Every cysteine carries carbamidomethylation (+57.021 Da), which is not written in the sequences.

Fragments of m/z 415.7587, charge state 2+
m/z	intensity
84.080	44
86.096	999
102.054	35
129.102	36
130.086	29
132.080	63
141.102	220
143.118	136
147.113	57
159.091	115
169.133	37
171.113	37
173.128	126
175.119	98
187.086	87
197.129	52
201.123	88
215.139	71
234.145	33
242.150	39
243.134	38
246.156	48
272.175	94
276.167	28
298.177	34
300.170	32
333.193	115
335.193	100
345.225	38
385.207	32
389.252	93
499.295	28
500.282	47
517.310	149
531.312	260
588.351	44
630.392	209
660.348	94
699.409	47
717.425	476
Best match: ISLQLTR 50%; or LSLQLTR 50%
Mass alone cannot separate the I and L versions.
Observed mass: 829.503 Da
Peaks accounted for, taking the likeliest candidate:
L/I immonium: 86.096
a(2): 173.128
y(1): 175.119
internal LT-18: 197.129
b(2): 201.123
internal LT: 215.139
internal LQ: 242.150
y(2): 276.167
y(3): 389.252
y(4)-18: 499.295
y(4)-17: 500.282
y(4): 517.310
y(5): 630.392
y(6)-18: 699.409
y(6): 717.425

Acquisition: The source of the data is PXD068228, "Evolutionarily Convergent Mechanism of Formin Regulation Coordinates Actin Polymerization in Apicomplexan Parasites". The sample is from Toxoplasma gondii ME49. Recorded for this sample: strain: ME49; extract: in-gel tryptic digest. Digest: trypsin. Spectrometer: Orbitrap Eclipse.